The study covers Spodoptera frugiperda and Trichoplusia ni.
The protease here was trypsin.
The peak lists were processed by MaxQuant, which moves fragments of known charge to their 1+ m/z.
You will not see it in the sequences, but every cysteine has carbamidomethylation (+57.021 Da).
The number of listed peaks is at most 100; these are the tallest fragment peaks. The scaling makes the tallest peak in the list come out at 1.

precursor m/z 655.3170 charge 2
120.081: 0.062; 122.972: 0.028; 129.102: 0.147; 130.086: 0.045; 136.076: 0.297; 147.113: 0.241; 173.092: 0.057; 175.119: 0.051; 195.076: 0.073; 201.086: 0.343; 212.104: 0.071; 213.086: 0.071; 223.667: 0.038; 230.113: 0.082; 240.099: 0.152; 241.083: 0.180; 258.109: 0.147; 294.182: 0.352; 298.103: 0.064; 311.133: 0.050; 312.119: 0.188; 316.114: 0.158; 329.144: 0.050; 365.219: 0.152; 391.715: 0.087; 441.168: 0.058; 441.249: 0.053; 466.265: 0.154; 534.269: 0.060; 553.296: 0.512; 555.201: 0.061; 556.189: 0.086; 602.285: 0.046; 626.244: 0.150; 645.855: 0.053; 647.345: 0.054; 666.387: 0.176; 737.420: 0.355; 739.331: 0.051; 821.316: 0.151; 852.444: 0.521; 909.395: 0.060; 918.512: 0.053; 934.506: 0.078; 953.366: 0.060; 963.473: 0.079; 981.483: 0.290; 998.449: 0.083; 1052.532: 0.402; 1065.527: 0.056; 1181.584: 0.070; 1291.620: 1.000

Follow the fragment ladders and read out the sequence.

Converting the precursor at m/z 655.3170 (2+) to neutral mass gives 1308.619 Da.

y fragments, read from the C-terminus, starting with one water and one proton (19.018):
y1 147.113: +128.095 = K
y2 294.182: +147.069 = F
y3 365.219: +71.037 = A
y4 466.265: +101.046 = T
y5 553.296: +87.031 = S
y6 666.387: +113.091 = L/I
y7 737.420: +71.033 = A
y8 852.444: +115.024 = D
y9 981.483: +129.039 = E
y10 1052.532: +71.049 = A
y11 1181.584: +129.052 = E
Difference between MH+ and the last y ion: 128.04 = Q

b ions in order from the N-terminus, measured from a proton (1.007):
b2 258.109: +257.102 = a gap that could be A + W, or C(+57.02) + P, or E + Q
b3 329.144: +71.035 = A

The spectrum matches QEAEDALSTAFK, whose calculated mass is 1308.620 Da. The mass differences alone cannot distinguish L from I.

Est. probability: 99%
Identified fragments:
- immonium F, 120.08
- y1-H2O, 129.10
- y1-NH3, 130.09
- y1, 147.11
- int TA, 173.09
- int EA, 201.09
- a2, 230.11
- b2-H2O, 240.10
- b2-NH3, 241.08
- b2, 258.11
- y2, 294.18
- int AED-H2O, 298.10
- b3-H2O, 311.13
- b3-NH3, 312.12
- int AED, 316.11
- b3, 329.14
- y3, 365.22
- b4-NH3, 441.17
- y4, 466.27
- y5, 553.30
- b5-H2O, 555.20
- b5-NH3, 556.19
- b6-H2O, 626.24
- y6, 666.39
- y7, 737.42
- b7-H2O, 739.33
- y8, 852.44
- y9-H2O, 963.47
- y9, 981.48
- b10-H2O, 998.45
- y10, 1052.53
- y11, 1181.58